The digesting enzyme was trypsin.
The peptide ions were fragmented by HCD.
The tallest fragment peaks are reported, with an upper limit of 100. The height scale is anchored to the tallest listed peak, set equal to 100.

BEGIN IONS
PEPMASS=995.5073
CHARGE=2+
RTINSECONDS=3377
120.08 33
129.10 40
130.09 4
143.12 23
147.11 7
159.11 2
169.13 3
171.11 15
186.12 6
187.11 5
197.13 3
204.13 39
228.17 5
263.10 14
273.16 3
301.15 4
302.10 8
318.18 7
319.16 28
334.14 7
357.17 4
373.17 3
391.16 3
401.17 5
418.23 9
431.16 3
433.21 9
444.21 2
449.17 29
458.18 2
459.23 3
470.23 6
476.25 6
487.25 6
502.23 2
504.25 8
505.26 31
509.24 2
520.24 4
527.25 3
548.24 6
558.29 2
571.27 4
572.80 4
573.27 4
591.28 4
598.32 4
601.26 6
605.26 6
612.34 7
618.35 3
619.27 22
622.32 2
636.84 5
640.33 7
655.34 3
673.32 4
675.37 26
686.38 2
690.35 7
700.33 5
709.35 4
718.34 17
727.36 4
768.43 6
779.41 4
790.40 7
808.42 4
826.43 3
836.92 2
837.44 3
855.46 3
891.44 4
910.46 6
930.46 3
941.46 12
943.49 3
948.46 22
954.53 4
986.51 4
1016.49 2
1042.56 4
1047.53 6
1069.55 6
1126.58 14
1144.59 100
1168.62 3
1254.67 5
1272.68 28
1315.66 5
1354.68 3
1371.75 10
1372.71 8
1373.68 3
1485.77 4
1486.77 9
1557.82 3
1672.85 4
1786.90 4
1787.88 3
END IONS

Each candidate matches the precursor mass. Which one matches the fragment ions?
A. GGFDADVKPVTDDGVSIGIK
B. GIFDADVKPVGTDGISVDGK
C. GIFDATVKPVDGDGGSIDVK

Option: B; peptide: GIFDADVKPVGTDGISVDGK. Count of matched b and y ions: 2 for A, 34 for B and 15 for C.

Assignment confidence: 0.99
Fragment assignments:
mz,ion
147.11,y1
204.13,y2
319.16,y3
418.23,y4
505.26,y5
618.35,y6
675.37,y7
790.40,y8
891.44,y9
948.46,y10
1047.53,y11
1144.59,y12
572.80,y12^2
1272.68,y13
636.84,y13^2
1371.75,y14
686.38,y14^2
1486.77,y15
1557.82,y16
779.41,y16^2
1672.85,y17
836.92,y17^2
910.46,y18^2
171.11,b2
318.18,b3
433.21,b4
504.25,b5
619.27,b6
718.34,b7
943.49,b9
1042.56,b10
1315.66,b13
1485.77,b15
1786.90,b18
129.10,y1-18
130.09,y1-17
186.12,y2-18
187.11,y2-17
301.15,y3-18
487.25,y5-18
930.46,y10-18
1126.58,y12-18
1254.67,y13-18
601.26,b6-18
700.33,b7-18
1354.68,b14-18
143.12,a2
476.25,a5
591.28,a6
690.35,a7
986.51,precursor-18^2
169.13,int PV-28
197.13,int PV
228.17,int VK
263.10,int FD
302.10,int DAD
334.14,int FDA
373.17,int VGTD
401.17,int DADV
449.17,int FDAD
470.23,int PVGTD
527.25,int PVGTDG
120.08,immonium F